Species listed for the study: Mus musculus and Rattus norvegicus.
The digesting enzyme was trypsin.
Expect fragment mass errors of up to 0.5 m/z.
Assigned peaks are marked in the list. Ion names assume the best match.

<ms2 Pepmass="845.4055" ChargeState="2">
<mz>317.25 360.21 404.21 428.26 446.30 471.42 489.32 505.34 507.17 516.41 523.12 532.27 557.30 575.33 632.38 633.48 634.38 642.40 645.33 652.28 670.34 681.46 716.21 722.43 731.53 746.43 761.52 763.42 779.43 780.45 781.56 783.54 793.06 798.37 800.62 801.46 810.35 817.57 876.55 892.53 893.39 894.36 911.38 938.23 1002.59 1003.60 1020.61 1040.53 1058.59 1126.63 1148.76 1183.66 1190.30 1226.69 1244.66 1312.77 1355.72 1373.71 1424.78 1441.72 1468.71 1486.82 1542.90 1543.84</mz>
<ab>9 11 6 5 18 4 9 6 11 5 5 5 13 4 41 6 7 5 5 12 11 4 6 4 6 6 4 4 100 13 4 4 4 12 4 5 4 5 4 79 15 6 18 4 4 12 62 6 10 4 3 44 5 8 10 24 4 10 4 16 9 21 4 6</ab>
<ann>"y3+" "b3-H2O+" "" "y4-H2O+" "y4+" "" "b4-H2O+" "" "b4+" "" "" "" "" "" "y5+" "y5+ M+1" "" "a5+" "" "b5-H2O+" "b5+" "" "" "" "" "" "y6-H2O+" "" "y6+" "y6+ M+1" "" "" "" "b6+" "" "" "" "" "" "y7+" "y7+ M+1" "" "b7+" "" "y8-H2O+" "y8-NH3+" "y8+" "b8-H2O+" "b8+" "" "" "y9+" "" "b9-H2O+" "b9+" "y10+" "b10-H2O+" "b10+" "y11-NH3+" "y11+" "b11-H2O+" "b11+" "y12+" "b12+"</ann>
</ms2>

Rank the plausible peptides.
1) FTEEYQLFE[Carbamidomethyl]ELGK	90%

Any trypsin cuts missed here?
There are none.

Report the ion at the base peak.
Ion y6+ is the peak at m/z 779.43: the last 6 residues (FEELGK), charge 1+.

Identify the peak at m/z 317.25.
The peak at m/z 317.25 comes from y3+, that is, the last 3 residues (LGK), charge 1+.